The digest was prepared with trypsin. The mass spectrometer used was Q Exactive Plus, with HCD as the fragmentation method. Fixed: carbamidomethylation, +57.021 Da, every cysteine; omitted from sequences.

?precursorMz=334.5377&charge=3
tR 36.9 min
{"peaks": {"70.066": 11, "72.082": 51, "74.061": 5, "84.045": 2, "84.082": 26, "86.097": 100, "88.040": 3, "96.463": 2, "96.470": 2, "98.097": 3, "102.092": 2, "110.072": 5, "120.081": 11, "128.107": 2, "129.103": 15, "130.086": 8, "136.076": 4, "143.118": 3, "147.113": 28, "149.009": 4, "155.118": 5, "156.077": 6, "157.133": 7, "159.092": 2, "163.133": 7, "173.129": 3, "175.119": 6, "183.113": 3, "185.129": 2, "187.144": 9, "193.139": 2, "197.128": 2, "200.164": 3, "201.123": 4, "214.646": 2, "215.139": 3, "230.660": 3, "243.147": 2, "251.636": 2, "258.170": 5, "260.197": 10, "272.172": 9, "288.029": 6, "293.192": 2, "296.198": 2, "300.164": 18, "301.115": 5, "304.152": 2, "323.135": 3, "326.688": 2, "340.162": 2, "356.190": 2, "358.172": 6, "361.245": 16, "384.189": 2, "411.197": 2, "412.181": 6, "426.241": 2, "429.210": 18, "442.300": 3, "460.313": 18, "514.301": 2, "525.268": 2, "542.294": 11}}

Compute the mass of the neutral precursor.
1000.591 Da, from (m/z − 1.00728) × 3.

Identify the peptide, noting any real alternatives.
- KNDAIVTLK: 0.99

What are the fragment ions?
immonium L/I (86.097), immonium V (72.082), y1 (147.113), immonium K-NH3 (84.082), y4 (460.313), b4 (429.210), y3 (361.245), y1-H2O (129.103), b5 (542.294), y2 (260.197), internal-TL-CO (187.144), y1-NH3 (130.086), internal-AI-CO (157.133), b3 (358.172), b4-NH3 (412.181), y1++ (74.061), internal-NDA (301.115), internal-VT (201.123), internal-VT-CO (173.129), y4-H2O (442.300), y4++ (230.660), immonium D (88.040), internal-TL (215.139), internal-VT-H2O (183.113), internal-TL-H2O (197.128), b2 (243.147), b4-H2O (411.197), a5 (514.301), b3-H2O (340.162), b5-NH3 (525.268), internal-AI (185.129)

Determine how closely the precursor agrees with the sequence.
Calc. m/z 334.5378, error -0.4 ppm.

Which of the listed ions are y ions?
y1, y2, y3 and y4.

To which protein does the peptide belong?
Tetratricopeptide repeat-containing protein (WBGene00118401, A0A2A6CA70, Pristionchus pacificus), residues 348 to 356.

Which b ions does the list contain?
b2, b3, b4 and b5.